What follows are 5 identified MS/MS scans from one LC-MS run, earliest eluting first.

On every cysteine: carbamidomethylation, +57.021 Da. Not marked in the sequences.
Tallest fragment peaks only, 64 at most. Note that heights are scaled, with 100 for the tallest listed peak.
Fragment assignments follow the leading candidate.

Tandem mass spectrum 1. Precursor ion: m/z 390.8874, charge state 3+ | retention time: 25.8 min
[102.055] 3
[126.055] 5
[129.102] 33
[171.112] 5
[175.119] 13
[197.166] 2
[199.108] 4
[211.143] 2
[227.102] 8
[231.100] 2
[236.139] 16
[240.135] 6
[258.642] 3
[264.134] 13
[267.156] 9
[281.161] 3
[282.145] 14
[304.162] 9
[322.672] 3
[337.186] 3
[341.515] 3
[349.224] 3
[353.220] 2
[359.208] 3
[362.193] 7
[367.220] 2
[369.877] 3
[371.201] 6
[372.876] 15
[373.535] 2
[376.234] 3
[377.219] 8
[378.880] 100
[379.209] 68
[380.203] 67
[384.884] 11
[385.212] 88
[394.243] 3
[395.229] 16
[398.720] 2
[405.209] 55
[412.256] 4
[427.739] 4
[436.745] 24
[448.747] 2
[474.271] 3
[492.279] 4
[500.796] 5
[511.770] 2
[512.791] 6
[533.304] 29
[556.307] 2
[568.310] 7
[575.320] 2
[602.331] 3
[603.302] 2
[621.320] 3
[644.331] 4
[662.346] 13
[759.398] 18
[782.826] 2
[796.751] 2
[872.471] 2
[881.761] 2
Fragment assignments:
| m/z | ion |
|---|---|
| 175.119 | y1 |
| 304.162 | y2 |
| 405.209 | y3 |
| 533.304 | y4 |
| 267.156 | y4^2 |
| 662.346 | y5 |
| 759.398 | y6 |
| 380.203 | y6^2 |
| 436.745 | y7^2 |
| 500.796 | y8^2 |
| 412.256 | b3 |
| 258.642 | y4-NH3^2 |
| 644.331 | y5-H2O |
| 322.672 | y5-H2O^2 |
| 371.201 | y6-H2O^2 |
| 427.739 | y7-H2O^2 |
| 281.161 | b2-H2O |
| 282.145 | b2-NH3 |
| 394.243 | b3-H2O |
| 395.229 | b3-NH3 |
| 492.279 | b4-NH3 |
| 621.320 | b5-NH3 |
| 384.884 | parent-H2O^3 |
| 385.212 | parent-NH3^3 |
| 199.108 | internal PE-CO |
| 211.143 | internal LP |
| 227.102 | internal PE |
| 231.100 | internal TE |
| 102.055 | imm(E) |
Candidate: [Acetyl]-QKLPEKTER, 99%
Mods: acetylation on the N-terminus; Precursor mass error: -0.1 ppm; Cleavages seen: 8 of 8; Precursor neutral mass: 1169.640 Da; Order taken from the database: none

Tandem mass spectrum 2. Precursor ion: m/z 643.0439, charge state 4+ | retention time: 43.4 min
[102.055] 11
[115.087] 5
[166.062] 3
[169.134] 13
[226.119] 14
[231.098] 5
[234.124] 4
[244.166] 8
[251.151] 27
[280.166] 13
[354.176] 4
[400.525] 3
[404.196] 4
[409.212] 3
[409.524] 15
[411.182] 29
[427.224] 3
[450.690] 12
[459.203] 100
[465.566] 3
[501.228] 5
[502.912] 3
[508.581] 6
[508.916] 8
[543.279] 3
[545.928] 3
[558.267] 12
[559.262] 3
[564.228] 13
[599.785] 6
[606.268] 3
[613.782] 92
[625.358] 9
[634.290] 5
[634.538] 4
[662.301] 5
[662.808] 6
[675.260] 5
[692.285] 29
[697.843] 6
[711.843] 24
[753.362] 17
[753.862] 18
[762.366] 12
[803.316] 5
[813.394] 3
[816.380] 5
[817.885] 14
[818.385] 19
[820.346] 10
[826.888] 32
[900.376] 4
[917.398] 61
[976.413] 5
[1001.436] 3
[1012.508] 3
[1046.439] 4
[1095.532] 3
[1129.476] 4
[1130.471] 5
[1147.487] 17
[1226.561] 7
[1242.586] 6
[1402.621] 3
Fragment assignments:
| m/z | ion |
|---|---|
| 244.166 | y2 |
| 404.196 | y3 |
| 564.228 | y4 |
| 692.285 | y5 |
| 820.346 | y6 |
| 917.398 | y7 |
| 459.203 | y7^2 |
| 1046.439 | y8 |
| 1147.487 | y9 |
| 251.151 | b2 |
| 411.182 | b3 |
| 1001.436 | b8 |
| 501.228 | b8^2 |
| 1226.561 | b10 |
| 613.782 | b10^2 |
| 409.524 | b10^3 |
| 711.843 | b12^2 |
| 762.366 | b13^2 |
| 508.581 | b13^3 |
| 826.888 | b14^2 |
| 675.260 | y5-NH3 |
| 803.316 | y6-NH3 |
| 900.376 | y7-NH3 |
| 450.690 | y7-NH3^2 |
| 1129.476 | y9-H2O |
| 1130.471 | y9-NH3 |
| 753.362 | b13-H2O^2 |
| 817.885 | b14-H2O^2 |
| 226.119 | internal PQ |
| 231.098 | internal TE |
| 354.176 | internal PQQ |
| 102.055 | imm(E) |
| 508.916 | b13^3 M+1 |
| 753.862 | b13-H2O^2 M+1 |
| 818.385 | b14-H2O^2 M+1 |
Candidate: LHCPPVHCPQPVTEPQQCCPK, 99%
Mods: only the fixed ones; Precursor mass error: -1.1 ppm; Cleavages seen: 12 of 20; Precursor neutral mass: 2568.146 Da; Order taken from the database: L1-H2, P4-C8, P9-Q10, P11-V12, P20-K21

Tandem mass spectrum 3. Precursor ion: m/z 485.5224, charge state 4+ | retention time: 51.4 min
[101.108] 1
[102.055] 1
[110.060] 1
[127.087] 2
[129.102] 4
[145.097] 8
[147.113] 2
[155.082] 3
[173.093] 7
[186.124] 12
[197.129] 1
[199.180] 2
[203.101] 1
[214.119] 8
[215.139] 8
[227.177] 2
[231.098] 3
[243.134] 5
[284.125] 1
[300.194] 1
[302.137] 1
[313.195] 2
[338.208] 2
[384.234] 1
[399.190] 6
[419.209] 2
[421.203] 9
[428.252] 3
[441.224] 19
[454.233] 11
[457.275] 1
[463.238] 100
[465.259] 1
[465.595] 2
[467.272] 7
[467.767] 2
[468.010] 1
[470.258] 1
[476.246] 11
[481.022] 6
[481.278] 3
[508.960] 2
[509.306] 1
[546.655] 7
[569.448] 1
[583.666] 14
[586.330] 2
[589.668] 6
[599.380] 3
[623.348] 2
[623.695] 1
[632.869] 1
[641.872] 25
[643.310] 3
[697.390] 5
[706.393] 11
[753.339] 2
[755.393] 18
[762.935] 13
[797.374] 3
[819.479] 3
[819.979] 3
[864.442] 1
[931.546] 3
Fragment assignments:
| m/z | ion |
|---|---|
| 147.113 | y1 |
| 599.380 | y5 |
| 300.194 | y5^2 |
| 641.872 | y11^2 |
| 428.252 | y11^3 |
| 706.393 | y12^2 |
| 762.935 | y13^2 |
| 508.960 | y13^3 |
| 819.479 | y14^2 |
| 546.655 | y14^3 |
| 589.668 | y15^3 |
| 623.348 | y16^3 |
| 467.767 | y16^4 |
| 173.093 | b2 |
| 302.137 | b3 |
| 129.102 | y1-H2O |
| 632.869 | y11-H2O^2 |
| 697.390 | y12-H2O^2 |
| 155.082 | b2-H2O |
| 284.125 | b3-H2O |
| 145.097 | a2 |
| 481.022 | parent-H2O^4 |
| 101.108 | imm(K) |
| 102.055 | imm(E) |
| 481.278 | parent-H2O^4 M+1 |
| 819.979 | y14^2 M+1 |
Candidate: ATEIIEPSKQDKPLIEK, 99%
Mods: none; Precursor mass error: -3.5 ppm; Cleavages seen: 8 of 16; Precursor neutral mass: 1938.060 Da; Order taken from the database: P7-K12, P13-E16

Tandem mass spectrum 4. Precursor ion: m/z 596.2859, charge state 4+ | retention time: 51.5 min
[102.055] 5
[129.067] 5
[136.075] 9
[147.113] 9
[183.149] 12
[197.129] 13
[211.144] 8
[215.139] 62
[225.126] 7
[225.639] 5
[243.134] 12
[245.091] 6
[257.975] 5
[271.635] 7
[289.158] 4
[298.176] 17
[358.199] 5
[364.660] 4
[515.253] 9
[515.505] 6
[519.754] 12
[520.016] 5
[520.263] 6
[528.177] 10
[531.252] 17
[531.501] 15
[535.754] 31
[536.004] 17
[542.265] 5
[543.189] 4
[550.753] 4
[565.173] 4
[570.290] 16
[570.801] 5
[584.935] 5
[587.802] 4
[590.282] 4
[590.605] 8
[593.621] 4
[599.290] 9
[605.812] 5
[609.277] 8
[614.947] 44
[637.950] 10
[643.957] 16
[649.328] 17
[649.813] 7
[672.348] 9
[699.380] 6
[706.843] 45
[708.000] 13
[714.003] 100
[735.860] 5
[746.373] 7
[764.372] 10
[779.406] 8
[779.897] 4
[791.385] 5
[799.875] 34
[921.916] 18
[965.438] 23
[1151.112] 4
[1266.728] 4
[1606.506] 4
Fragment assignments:
| m/z | ion |
|---|---|
| 147.113 | y1 |
| 570.290 | y10^2 |
| 605.812 | y11^2 |
| 649.328 | y12^2 |
| 706.843 | y13^2 |
| 799.875 | y15^2 |
| 921.916 | y17^2 |
| 614.947 | y17^3 |
| 965.438 | y18^2 |
| 643.957 | y18^3 |
| 714.003 | y20^3 |
| 535.754 | y20^4 |
| 243.134 | b2 |
| 225.126 | b2-H2O |
| 102.055 | a1 |
| 215.139 | a2 |
| 183.149 | internal IP-CO |
| 211.144 | internal IP |
| 298.176 | internal PLS |
| 542.265 | internal PLSPM[Oxidation] |
| 536.004 | y20^4 M+1 |
Candidate: EIPLSPM[Oxidation]GEDSAPRDADTLHSK, 90%
Mods: oxidation on M7; Precursor mass error: -1.0 ppm; Cleavages seen: 9 of 21; Precursor neutral mass: 2381.114 Da; Order taken from the database: E1-I2, P3-L4, P6-M7, G8-E9, P13-S21

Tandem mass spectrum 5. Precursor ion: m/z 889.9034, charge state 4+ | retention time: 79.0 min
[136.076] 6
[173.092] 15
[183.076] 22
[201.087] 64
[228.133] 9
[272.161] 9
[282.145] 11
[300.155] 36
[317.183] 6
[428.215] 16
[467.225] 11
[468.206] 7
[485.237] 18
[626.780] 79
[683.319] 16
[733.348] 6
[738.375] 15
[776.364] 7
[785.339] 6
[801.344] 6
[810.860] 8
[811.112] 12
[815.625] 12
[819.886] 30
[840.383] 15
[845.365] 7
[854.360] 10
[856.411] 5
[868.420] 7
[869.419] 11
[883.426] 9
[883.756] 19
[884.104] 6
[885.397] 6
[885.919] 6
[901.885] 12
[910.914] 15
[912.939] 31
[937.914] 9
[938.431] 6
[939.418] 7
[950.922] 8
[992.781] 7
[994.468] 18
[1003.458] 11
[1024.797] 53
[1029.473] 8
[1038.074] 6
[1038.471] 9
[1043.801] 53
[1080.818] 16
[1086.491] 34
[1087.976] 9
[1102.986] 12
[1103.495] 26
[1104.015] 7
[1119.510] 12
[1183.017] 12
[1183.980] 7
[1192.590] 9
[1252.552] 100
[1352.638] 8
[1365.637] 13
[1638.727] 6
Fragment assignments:
| m/z | ion |
|---|---|
| 738.375 | y6 |
| 938.431 | y8 |
| 1252.552 | y11 |
| 626.780 | y11^2 |
| 1365.637 | y12 |
| 683.319 | y12^2 |
| 776.364 | y14^2 |
| 819.886 | y15^2 |
| 869.419 | y16^2 |
| 912.939 | y17^2 |
| 994.468 | y18^2 |
| 1102.986 | y20^2 |
| 1183.017 | y21^2 |
| 1024.797 | y27^3 |
| 1043.801 | y28^3 |
| 1086.491 | y29^3 |
| 1119.510 | y30^3 |
| 201.087 | b2 |
| 300.155 | b3 |
| 428.215 | b4 |
| 485.237 | b5 |
| 1192.590 | b11 |
| 1352.638 | b12 |
| 785.339 | b14^2 |
| 1003.458 | b18^2 |
| 183.076 | b2-H2O |
| 282.145 | b3-H2O |
| 467.225 | b5-H2O |
| 468.206 | b5-NH3 |
| 901.885 | b16-NH3^2 |
| 950.922 | b17-H2O^2 |
| 1087.976 | b20-NH3^2 |
| 173.092 | a2 |
| 272.161 | a3 |
| 885.397 | parent-H2O^4 |
| 228.133 | internal VQ |
| 136.076 | imm(Y) |
| 1103.495 | y20^2 M+1 |
Candidate: [Acetyl]-SAVQGPPERDLCGCYSVSSVLPGCAEPWNHGK, 90%
Mods: acetylation on the N-terminus; Precursor mass error: -3.5 ppm; Cleavages seen: 15 of 31; Precursor neutral mass: 3555.584 Da; Order taken from the database: S1-A2, P6-L11, G13-C14, S19-V20, P22-C24, A25-E26, P27-K32

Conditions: Biological source: Homo sapiens. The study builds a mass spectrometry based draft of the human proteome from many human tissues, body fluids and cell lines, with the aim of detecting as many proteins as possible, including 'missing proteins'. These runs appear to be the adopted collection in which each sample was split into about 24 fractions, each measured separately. Protein digestion was performed with trypsin. Ion dissociation was performed by HCD.